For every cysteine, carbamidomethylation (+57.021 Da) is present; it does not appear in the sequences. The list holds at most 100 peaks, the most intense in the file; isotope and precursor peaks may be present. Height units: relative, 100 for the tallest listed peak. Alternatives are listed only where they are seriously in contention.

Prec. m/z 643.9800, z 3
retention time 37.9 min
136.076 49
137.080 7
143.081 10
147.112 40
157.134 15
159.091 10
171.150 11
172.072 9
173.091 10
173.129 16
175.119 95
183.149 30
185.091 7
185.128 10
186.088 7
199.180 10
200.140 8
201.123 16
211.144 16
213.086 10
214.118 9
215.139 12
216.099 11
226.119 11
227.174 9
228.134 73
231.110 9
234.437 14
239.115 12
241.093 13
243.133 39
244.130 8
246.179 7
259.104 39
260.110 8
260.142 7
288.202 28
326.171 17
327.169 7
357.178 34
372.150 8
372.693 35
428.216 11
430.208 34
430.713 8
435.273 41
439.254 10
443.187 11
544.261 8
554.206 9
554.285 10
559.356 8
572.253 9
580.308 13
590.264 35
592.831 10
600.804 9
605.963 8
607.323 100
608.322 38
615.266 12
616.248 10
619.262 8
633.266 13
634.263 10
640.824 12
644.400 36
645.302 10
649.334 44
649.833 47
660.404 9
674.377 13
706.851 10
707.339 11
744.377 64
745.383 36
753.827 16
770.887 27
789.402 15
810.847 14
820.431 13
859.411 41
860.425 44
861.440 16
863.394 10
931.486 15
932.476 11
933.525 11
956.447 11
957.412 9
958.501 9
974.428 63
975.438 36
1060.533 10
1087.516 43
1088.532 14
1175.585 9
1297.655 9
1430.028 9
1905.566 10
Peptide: [Carbamyl]-AGSMKDPLLDDHGDFIR, probable
Modified residues: carbamylation on the N-terminus
Chemical formula: C82H128N24O28S
Error: +6.8 ppm
Explained intensity: 55%
Backbone bonds with an ion: 15 of 16
Observed mass: 1928.918 Da
Residues whose order the peaks leave open: G13-D14
Matched peaks: 172.072 b2; 175.119 y1; 183.149 int PL-28; 185.091 int DP-28; 199.180 int LL-28; 211.144 int PL; 213.086 int DP; 227.174 int LL; 231.110 a3; 241.093 b3-18; 244.130 int KD; 259.104 b3; 260.110 b3 isotope; 260.142 int MK; 288.202 y2; 326.171 int DPL; 372.693 y6^2; 430.208 y7^2; 430.713 y7^2 isotope; 435.273 y3; 439.254 int DPLL; 544.261 y9^2; 554.285 int PLLDD; 600.804 y10^2; 605.963 y16^3; 607.323 y5; 608.322 y5 isotope; 616.248 b6-17; 633.266 b6; 640.824 y11-17^2; 649.334 y11^2; 649.833 y11^2 isotope; 706.851 y12^2; 744.377 y6; 745.383 y6 isotope; 770.887 y13^2; 859.411 y7; 957.412 y8-17; 974.428 y8; 975.438 y8 isotope; 1087.516 y9; 1297.655 y11

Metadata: The material is from Homo sapiens. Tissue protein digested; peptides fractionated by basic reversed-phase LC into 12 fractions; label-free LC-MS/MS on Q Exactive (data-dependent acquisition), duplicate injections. Protease used: trypsin. Frag. method: HCD.